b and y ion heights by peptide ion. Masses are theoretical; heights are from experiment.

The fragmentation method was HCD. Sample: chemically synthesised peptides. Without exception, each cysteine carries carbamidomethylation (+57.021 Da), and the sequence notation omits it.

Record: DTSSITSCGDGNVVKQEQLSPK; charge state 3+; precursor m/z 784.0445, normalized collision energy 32
147.113/12(y1) 217.082/38(b2) 244.166/52(y2) 331.198/25(y3) 391.146/7(b4) 444.282/4(y4) 479.272/7(y8++) 572.340/7(y5) 605.278/4(b6) 663.872/11(y12++)
701.383/5(y6) 749.897/16(y14++) 829.441/14(y7) 829.912/36(y15++) 873.428/46(y16++) 923.952/100(y17++) 957.536/20(y8) 980.494/18(y18++) 1024.010/11(y19++) 1056.605/18(y9)
1067.526/16(y20++) 1155.673/7(y10) 1326.738/5(y12) 1498.786/4(y14) 1658.817/4(y15)

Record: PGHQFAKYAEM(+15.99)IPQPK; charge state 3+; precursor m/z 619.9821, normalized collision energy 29
147.113/40(y1) 244.166/100(y2) 292.140/13(b3) 383.703/7(b7++) 420.199/20(b4) 465.242/20(y8++) 469.277/67(y4) 500.754/20(b9++) 565.275/13(b10++) 567.267/13(b5)
582.361/13(y5) 610.821/33(y10++) 638.305/33(b6) 638.793/27(b11++) 646.339/20(y11++) 695.335/33(b12++) 719.874/20(y12++) 729.396/13(y6) 766.399/13(b7) 783.903/20(y13++)
807.890/20(b14++) 852.432/20(y14++) 858.439/20(y7) 880.943/13(y15++) 929.476/20(y8) 1092.539/13(y9)

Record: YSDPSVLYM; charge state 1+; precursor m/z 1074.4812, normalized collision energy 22
313.122/2(y2) 366.130/2(b3) 426.206/1(y3) 525.274/1(y4) 550.214/3(b5) 649.283/57(b6) 709.359/30(y6) 762.367/100(b7) 824.386/7(y7) 925.430/75(b8)

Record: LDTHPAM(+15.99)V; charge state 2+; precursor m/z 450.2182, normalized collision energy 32
118.086/41(y1) 229.118/45(b2) 265.122/38(y2) 282.642/5(b5++) 318.161/51(b6++) 336.163/5(y6++) 391.679/11(b7++) 433.212/100(y4) 467.225/54(b4) 564.278/10(b5)
570.270/7(y5) 635.315/80(b6) 671.318/26(y6) 782.350/35(b7) 786.345/62(y7)